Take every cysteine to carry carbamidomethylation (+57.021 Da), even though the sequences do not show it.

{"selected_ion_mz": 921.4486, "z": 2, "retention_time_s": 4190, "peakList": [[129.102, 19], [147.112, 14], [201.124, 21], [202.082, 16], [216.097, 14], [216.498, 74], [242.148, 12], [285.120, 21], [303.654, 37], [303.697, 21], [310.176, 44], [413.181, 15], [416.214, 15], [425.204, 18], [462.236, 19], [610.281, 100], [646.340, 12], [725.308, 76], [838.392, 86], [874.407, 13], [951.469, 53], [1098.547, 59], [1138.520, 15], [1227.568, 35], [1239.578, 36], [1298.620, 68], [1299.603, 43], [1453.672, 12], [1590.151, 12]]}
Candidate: ISNTQAEFIIDGQDYK
Certainty: firm
Modifications: none; Formula: C81H124N20O29; Explained intensity: 65%; Cleavages seen: 12 of 15; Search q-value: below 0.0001; From protein: Lipid II isoglutaminyl synthase (glutamine-hydrolyzing) subunit MurT (murT, A0AAX1K405); Position in protein: 247-262; Organism: Streptococcus mutans
Identified fragments: 129.102 (y1-H2O), 147.112 (y1), 201.124 (b2), 202.082 (int SN), 216.097 (int NT), 310.176 (y2), 416.214 (b4), 425.204 (y3), 610.281 (y5), 725.308 (y6), 838.392 (y7), 951.469 (y8), 1098.547 (y9), 1227.568 (y10), 1298.620 (y11)

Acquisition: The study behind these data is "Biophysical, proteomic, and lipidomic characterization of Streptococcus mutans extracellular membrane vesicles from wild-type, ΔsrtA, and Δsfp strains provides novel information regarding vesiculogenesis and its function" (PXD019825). The sample originates from Streptococcus mutans serotype C. Sample details: material: cytoplasmic membrane; medium: Terleckyj defined medium; genotype: wild type. Enzyme: trypsin. These spectra were measured on Q Exactive HF.